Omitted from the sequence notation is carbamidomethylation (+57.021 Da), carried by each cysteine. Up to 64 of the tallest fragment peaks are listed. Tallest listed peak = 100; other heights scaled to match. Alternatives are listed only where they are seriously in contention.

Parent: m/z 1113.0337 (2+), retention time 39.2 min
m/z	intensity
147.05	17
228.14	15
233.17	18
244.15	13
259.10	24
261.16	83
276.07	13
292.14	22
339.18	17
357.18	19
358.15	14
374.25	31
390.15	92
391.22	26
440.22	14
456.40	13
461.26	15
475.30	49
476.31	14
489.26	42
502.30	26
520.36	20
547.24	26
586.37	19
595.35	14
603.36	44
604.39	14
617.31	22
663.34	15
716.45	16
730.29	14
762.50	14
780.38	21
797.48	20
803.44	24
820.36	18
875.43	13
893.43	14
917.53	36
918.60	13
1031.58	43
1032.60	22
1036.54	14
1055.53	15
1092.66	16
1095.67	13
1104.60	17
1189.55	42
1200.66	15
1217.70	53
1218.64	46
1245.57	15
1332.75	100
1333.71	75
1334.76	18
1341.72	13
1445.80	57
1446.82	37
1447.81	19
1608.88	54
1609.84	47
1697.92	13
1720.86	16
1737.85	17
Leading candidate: MEEVQYLDWNNSIQTLNK
Chance of being right: 99%
Lower-ranked matches: -
PTMs: none
Calculated mass: 2224.0470 Da
Precursor mass error: +2.6 ppm
Intensity explained: 69%
Bond coverage: 14 of 17
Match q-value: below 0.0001
Species: Nitrosopumilus maritimus
Order not fixed by the main ion series: M1-E3, L16-N17
Annotation:
147.05  y_1
374.25  y_3
475.30  y_4
603.36  y_5
716.45  y_6
803.44  y_7
917.53  y_8
1031.58  y_9
1217.70  y_10
1332.75  y_11
1445.80  y_12
1608.88  y_13
390.15  b_3
489.26  b_4
617.31  b_5
780.38  b_6
893.43  b_7
244.15  y_2-NH3
357.18  y_3-NH3
586.37  y_5-NH3
1200.66  y_10-NH3
875.43  b_7-H2O
233.17  a_2
461.26  a_4
261.16  y_2 or b_2
391.22  b_3 13C
476.31  y_4 13C
604.39  y_5 13C
1032.60  y_9 13C
1218.64  y_10 13C
1333.71  y_11 13C
1446.82  y_12 13C
1609.84  y_13 13C

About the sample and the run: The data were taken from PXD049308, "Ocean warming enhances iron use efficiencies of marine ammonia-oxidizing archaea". The material is from Nitrosopumilus maritimus SCM1. Proteolysis: trypsin. For these measurements the instrument was Orbitrap Fusion. Low-resolution MS/MS; allow 0.5 m/z on fragment masses.